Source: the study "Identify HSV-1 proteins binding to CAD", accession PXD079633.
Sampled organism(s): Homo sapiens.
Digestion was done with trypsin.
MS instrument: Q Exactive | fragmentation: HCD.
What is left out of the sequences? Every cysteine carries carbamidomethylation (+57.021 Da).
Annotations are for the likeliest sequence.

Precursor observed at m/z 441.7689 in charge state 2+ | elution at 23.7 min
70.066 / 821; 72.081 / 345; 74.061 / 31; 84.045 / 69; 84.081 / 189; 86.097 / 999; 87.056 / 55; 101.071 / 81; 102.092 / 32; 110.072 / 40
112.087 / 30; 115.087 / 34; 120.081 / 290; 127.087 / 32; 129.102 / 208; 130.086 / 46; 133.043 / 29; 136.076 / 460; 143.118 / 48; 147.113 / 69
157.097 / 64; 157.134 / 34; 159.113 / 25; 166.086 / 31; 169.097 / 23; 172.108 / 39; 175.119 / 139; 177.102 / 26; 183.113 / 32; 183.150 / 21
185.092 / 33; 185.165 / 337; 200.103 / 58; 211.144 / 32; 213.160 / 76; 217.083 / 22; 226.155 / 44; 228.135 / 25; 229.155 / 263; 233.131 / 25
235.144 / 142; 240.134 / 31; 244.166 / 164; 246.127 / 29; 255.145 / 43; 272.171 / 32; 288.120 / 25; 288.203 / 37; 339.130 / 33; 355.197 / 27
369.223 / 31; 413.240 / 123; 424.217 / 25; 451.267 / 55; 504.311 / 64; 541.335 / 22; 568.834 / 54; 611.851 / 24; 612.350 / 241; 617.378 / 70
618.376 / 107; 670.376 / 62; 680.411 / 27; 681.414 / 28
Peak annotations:
mz,ion
229.155,y2
413.240,y4
541.335,y5
670.376,y6
213.160,b2
211.144,y2-H2O
185.165,a2
157.097,int. PS-CO
185.092,int. PS
226.155,int. KP
355.197,int. EKP
70.066,immonium P
72.081,immonium V
84.045,immonium E-H2O
84.081,immonium K-NH3
86.097,immonium L/I
Potential peptides:
  LVEKPSPL, tentative
Precursor neutral mass: 881.523 Da